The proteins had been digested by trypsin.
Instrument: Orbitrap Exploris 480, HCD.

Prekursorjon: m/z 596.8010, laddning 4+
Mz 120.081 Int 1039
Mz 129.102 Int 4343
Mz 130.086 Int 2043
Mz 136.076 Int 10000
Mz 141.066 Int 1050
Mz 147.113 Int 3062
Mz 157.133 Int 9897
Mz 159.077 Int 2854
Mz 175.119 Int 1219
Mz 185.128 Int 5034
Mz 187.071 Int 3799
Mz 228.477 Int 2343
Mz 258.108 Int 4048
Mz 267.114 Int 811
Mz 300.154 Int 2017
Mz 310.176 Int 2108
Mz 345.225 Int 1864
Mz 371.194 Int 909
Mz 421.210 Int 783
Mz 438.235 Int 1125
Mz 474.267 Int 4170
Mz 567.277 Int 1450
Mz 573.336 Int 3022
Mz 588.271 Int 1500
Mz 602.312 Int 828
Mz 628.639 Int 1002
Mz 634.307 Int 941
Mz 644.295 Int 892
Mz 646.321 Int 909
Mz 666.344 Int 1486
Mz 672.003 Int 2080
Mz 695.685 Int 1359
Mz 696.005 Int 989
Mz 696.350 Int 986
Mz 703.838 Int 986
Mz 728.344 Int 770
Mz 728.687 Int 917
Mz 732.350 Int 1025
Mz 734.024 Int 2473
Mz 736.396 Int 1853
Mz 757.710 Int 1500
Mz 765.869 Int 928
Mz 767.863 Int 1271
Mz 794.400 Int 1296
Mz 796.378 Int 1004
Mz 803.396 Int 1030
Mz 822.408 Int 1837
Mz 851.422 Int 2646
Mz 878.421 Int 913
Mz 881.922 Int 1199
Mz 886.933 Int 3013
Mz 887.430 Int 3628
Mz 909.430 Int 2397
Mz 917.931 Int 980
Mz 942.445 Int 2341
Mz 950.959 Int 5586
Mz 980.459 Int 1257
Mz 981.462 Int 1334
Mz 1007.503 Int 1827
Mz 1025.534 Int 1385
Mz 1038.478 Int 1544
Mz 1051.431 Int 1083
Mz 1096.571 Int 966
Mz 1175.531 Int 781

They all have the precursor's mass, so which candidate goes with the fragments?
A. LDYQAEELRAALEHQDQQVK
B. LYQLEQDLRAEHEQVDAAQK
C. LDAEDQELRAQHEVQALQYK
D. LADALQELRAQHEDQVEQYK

Answer D: LADALQELRAQHEDQVEQYK.

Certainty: near certain, 99%
Fragment assignments: 147.113 y1 | 310.176 y2 | 438.235 y3 | 567.277 y4 | 666.344 y5 | 794.400 y6 | 909.430 y7 | 1038.478 y8 | 1175.531 y9 | 588.271 y9^2 | 765.869 y12^2 | 822.408 y13^2 | 886.933 y14^2 | 950.959 y15^2 | 634.307 y15^3 | 1007.503 y16^2 | 672.003 y16^3 | 695.685 y17^3 | 734.024 y18^3 | 757.710 y19^3 | 185.128 b2 | 300.154 b3 | 371.194 b4 | 129.102 y1-H2O | 130.086 y1-NH3 | 421.210 y3-NH3 | 878.421 y14-NH3^2 | 942.445 y15-NH3^2 | 851.422 b15-NH3^2 | 157.133 a2 | 159.077 AD-CO internal | 187.071 AD internal | 258.108 QE internal | 136.076 immonium Y | 887.430 y14^2 iso1